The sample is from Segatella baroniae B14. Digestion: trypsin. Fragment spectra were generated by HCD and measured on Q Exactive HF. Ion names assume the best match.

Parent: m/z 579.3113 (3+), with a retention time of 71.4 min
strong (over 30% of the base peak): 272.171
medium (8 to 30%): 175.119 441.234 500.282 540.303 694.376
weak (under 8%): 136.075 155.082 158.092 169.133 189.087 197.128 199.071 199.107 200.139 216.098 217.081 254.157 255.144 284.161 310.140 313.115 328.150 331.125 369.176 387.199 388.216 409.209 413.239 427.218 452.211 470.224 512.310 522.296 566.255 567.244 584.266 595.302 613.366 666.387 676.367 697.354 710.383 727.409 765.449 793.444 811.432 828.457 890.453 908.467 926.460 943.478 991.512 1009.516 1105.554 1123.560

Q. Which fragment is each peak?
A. 175.12 y1 +R | 272.17 y2 +P | 387.20 y3 +D | 500.28 y4 +L | 613.37 y5 +I | 727.41 y6 +N | 828.46 y7 +T | 943.48 y8 +D | 197.13 b2 +VP | 427.22 b4 +TE | 540.30 b5 +L | 694.38 b7 +PG | 793.44 b8 +V | 908.47 b9 +D | 1009.52 b10 +T | 1123.56 b11 +N | 158.09 y1-NH3 | 255.14 y2-NH3 | 710.38 y6-NH3 | 811.43 y7-NH3 | 926.46 y8-NH3 | 409.21 b4-H2O | 522.30 b5-H2O | 676.37 b7-H2O | 890.45 b9-H2O | 991.51 b10-H2O | 1105.55 b11-H2O | 169.13 a2 | 512.31 a5 | 765.45 a8 | 155.08 int(PG) | 189.09 int(DT-CO) | 199.07 int(DT-H2O) | 199.11 int(PT) | 216.10 int(TN) | 217.08 int(DT) | 310.14 int(PTE-H2O) | 313.12 int(DTN-H2O) | 328.15 int(PTE) | 331.13 int(DTN) | 369.18 int(PGVD) | 441.23 int(PTEL) | 470.22 int(PGVDT) | 584.27 int(PGVDTN)

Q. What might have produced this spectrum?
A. VPTELPGVDTNILDPR
Match confidence: 95%

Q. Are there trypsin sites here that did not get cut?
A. Count: 0.

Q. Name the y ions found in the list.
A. y1, y2, y3, y4, y5, y6, y7 and y8.

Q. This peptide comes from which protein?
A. Phosphoenolpyruvate carboxykinase (ATP) (pckA, D8DZS4), residues 478 to 493.

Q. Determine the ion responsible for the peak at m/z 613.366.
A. At m/z 613.366: y5, corresponding to the last 5 residues (ILDPR), charge 1+.